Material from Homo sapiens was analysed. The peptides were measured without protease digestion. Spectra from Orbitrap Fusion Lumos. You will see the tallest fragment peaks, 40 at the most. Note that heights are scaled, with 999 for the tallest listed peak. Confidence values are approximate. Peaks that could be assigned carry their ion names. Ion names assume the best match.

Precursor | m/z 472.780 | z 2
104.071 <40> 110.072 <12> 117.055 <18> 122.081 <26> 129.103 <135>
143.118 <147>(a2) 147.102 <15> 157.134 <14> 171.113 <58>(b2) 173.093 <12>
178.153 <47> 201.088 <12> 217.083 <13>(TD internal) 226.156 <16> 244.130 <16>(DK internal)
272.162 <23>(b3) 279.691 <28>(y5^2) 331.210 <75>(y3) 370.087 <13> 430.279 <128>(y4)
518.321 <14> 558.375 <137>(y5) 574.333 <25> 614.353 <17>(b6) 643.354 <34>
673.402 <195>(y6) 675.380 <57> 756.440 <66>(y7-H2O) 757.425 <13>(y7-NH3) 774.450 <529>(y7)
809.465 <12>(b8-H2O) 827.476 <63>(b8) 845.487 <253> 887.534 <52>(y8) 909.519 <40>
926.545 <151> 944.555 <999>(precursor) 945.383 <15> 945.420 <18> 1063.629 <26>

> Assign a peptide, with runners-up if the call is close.
GLTDKVGRV
Conf.: firm

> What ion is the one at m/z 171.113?
The ion at m/z 171.113 is b2, corresponding to the first 2 residues (GL), charge 1+.

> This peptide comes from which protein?
DNA-directed RNA polymerase I subunit RPA1 (POLR1A, O95602), residues 660 to 668.